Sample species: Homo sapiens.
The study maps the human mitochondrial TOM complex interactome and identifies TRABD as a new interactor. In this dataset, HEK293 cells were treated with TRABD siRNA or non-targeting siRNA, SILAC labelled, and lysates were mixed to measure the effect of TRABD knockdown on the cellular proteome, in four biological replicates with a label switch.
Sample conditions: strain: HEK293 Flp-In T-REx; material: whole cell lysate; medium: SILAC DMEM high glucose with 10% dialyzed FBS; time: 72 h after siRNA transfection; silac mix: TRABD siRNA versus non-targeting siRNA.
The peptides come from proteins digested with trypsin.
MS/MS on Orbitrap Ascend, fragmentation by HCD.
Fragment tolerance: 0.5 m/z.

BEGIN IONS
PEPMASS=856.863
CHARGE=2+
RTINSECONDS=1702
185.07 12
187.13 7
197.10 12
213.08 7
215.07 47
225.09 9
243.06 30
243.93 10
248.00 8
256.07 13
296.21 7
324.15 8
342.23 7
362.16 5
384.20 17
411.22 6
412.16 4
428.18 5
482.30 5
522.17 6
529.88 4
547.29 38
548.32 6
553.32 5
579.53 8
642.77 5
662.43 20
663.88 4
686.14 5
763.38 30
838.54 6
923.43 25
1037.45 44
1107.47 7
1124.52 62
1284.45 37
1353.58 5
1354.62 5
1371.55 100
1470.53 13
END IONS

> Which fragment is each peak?
1371.55 = y_11 | 1124.52 = y_9 | 215.07 = a_2 | 1037.45 = y_8 | 547.29 = y_4 | 1284.45 = y_10 | 243.06 = b_2 | 763.38 = y_6 | 923.43 = y_7 | 662.43 = y_5 | 384.20 = y_3 | 256.07 = y_2 | 1470.53 = y_12 | 185.07 = y_1 | 225.09 = b_2-H2O | 324.15 = b_3-H2O | 342.23 = b_3 | 1107.47 = y_9-NH3 | 548.32 = y_4 iso1 | 411.22 = b_4-H2O | 1353.58 = y_11-H2O | 686.14 = y_11^2 | 642.77 = y_10^2 | 1354.62 = y_11-H2O iso1

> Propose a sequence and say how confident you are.
ELVSC(cam)SNC(cam)TDYQAR(+10)
Estimated confidence: 0.99